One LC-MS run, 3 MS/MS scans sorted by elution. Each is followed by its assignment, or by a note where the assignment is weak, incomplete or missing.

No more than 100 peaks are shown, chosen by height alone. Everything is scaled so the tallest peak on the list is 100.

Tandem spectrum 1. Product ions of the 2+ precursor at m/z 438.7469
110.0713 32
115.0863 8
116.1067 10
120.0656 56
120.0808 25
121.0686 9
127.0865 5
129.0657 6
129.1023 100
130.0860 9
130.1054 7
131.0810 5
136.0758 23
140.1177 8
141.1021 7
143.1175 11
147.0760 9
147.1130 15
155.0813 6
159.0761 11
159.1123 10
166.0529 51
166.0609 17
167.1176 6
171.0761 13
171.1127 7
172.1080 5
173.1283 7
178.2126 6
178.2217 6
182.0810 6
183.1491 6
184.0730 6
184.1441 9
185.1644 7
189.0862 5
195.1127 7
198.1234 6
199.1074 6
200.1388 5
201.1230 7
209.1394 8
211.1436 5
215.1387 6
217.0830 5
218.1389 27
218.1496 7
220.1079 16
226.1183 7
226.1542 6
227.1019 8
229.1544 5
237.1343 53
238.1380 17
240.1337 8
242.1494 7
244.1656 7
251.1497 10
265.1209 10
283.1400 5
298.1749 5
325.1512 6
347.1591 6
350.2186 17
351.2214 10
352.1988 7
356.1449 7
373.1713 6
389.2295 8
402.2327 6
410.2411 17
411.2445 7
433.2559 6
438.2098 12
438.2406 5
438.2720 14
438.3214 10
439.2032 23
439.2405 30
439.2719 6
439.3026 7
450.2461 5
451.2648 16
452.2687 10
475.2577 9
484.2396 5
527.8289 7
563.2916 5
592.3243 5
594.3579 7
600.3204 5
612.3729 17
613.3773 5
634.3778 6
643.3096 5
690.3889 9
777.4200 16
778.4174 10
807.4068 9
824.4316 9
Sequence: VSKSPLVM[Oxidation]
Assignment confidence: 0.75
Fragment matches:
- y1, 166.0529
- y2, 265.1209
- y4, 475.2577
- y6, 690.3889
- y7, 777.4200
- b4, 402.2327
- b6, 612.3729
- y2-CH4SO, 201.1230
- b3-NH3, 298.1749
- b6-H2O, 594.3579
- a2, 159.1123
- b6 isotope, 613.3773
- y7 isotope, 778.4174

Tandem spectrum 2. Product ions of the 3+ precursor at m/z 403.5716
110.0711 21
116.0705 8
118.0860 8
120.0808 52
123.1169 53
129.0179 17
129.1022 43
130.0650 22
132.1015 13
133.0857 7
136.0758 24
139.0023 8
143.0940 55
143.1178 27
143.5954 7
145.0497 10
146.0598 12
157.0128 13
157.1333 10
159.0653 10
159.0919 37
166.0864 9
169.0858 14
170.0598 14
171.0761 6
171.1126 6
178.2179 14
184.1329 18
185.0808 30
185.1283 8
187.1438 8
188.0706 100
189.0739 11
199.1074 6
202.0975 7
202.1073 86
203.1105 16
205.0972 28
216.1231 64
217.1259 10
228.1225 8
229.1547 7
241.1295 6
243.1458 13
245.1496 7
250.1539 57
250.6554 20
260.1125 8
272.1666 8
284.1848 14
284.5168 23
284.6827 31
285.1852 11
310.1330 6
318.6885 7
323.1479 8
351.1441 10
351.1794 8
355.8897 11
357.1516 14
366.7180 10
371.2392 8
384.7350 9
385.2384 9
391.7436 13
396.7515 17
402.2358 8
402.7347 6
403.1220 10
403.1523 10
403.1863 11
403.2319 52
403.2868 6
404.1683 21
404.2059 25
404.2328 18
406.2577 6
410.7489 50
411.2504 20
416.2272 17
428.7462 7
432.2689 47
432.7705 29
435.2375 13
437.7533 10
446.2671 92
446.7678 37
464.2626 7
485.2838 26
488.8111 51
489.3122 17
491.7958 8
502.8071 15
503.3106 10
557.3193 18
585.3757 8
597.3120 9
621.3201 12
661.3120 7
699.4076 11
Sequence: RVRSHLAALW
Assignment confidence: 0.95
Precursor mass error: -0.7 ppm
Backbone bonds with an ion: 4 of 9
Protein's organism: Homo sapiens
Stretches of unproven order: R1-H5, L6-A7
Fragment matches:
- y1, 205.0972
- b5^2, 318.6885
- b7^2, 410.7489
- b8^2, 446.2671
- b9^2, 502.8071
- b2-NH3^2, 120.0808
- b6-NH3^2, 366.7180
- b8-NH3^2, 437.7533
- imm H, 110.0711
- imm W, 159.0919
- b7^2 isotope, 411.2504
- b8^2 isotope, 446.7678
- b9^2 isotope, 503.3106

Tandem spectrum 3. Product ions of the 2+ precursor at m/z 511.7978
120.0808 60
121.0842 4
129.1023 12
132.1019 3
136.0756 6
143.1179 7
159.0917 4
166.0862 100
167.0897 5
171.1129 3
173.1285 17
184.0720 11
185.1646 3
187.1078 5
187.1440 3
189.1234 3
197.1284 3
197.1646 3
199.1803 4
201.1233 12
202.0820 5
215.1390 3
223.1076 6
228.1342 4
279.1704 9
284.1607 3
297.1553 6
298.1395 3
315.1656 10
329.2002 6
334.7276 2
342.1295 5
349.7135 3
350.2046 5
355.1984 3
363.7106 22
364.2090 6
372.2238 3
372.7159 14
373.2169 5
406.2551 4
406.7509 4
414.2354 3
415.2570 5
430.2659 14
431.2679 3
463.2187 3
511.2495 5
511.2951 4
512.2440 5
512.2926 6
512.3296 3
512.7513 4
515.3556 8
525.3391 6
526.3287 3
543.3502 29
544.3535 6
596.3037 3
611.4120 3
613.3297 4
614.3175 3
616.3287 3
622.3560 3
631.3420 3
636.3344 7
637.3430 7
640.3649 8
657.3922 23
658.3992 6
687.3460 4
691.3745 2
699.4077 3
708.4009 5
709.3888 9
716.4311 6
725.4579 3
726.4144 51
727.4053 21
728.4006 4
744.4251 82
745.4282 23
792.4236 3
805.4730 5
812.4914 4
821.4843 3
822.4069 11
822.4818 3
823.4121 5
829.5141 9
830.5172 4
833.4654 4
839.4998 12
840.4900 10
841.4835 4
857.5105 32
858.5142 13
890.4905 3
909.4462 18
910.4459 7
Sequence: KSTLINSLF
Assignment confidence: 0.90
Precursor mass error: +0.2 ppm
Backbone bonds with an ion: 5 of 8
Stretches of unproven order: K1-L4
Fragment matches:
- y1, 166.0862
- y2, 279.1704
- b4, 430.2659
- b5, 543.3502
- b6, 657.3922
- b6^2, 329.2002
- b7, 744.4251
- b7^2, 372.7159
- b8, 857.5105
- y4-NH3, 463.2187
- b5-H2O, 525.3391
- b5-NH3, 526.3287
- b6-NH3, 640.3649
- b7-H2O, 726.4144
- b7-NH3, 727.4053
- b7-H2O^2, 363.7106
- b8-H2O, 839.4998
- b8-NH3, 840.4900
- a5, 515.3556
- a7, 716.4311
- a8, 829.5141
- int. SL-CO, 173.1285
- int. NS-H2O, 184.0720
- int. TL-CO, 187.1440
- int. TL-H2O, 197.1284
- int. SL, 201.1233
- int. NS, 202.0820
- int. TL, 215.1390
- int. IN, 228.1342
- int. INS-H2O, 297.1553
- int. INS, 315.1656
- int. STLI, 415.2570
- imm F, 120.0808
- imm F isotope, 121.0842
- y1 isotope, 167.0897
- b7-H2O^2 isotope, 364.2090
- b7^2 isotope, 373.2169
- b4 isotope, 431.2679
- b5 isotope, 544.3535
- b6 isotope, 658.3992
- b7 isotope, 745.4282
- a8 isotope, 830.5172
- b8 isotope, 858.5142

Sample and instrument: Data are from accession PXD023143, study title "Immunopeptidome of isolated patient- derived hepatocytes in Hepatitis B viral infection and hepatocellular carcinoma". The sample comes from Homo sapiens. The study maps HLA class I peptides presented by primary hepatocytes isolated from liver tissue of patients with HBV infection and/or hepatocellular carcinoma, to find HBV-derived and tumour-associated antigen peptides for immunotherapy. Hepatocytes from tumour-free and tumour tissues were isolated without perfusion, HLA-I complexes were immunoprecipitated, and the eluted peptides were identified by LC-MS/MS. Recorded for this sample: extract: HLA-I bound peptides (immunoprecipitation). Prep note: protease digestion skipped. Instrument: Orbitrap Fusion Lumos, HCD.